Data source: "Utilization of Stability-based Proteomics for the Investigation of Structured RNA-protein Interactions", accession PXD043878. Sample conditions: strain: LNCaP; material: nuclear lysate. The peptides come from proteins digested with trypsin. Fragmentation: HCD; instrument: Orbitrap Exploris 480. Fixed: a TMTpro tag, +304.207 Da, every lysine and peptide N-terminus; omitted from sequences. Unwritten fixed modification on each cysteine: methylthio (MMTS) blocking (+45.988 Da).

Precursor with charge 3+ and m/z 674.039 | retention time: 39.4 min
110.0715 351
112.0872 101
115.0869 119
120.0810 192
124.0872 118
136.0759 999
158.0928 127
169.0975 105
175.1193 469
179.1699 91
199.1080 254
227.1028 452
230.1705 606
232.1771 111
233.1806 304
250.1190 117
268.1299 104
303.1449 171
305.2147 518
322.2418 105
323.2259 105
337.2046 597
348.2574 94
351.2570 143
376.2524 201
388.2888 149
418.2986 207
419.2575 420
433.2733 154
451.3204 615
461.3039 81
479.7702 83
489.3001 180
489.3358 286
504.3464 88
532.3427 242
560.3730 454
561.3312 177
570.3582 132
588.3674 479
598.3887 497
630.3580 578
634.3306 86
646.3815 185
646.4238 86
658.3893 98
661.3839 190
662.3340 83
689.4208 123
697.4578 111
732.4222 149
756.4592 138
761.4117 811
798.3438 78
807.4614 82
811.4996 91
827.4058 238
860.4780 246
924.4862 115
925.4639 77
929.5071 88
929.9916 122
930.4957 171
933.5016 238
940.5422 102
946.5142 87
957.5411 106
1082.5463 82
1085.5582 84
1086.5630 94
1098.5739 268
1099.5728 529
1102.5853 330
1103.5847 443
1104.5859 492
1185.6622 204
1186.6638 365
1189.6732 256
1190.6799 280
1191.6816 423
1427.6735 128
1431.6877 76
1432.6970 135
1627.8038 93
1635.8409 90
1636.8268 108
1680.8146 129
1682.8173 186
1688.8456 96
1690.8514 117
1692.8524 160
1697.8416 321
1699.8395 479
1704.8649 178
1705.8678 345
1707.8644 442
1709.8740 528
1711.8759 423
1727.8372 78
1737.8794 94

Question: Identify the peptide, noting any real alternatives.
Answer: NLNDYRENVFK [confident]

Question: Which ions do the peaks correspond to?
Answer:
112.0872	R-NH3 immonium
120.0810	F immonium
136.0759	Y immonium
305.2147	whole tag
419.2575	b1
451.3204	y1
504.3464	a2
532.3427	b2
598.3887	y2
630.3580	y7++
646.3815	b3
662.3340	b8++
697.4578	y3
761.4117	b4
811.4996	y4
940.5422	y5

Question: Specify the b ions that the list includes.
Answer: b1, b2, b3, b4 and b8.

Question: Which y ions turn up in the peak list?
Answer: y1, y2, y3, y4, y5 and y7.

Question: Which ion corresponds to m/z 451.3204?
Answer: The ion observed at m/z 451.3204 is y1. It represents the last residue (K), charge 1+.

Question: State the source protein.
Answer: Acidic leucine-rich nuclear phosphoprotein 32 family member A (ANP32A, P39687), residues 127 to 137.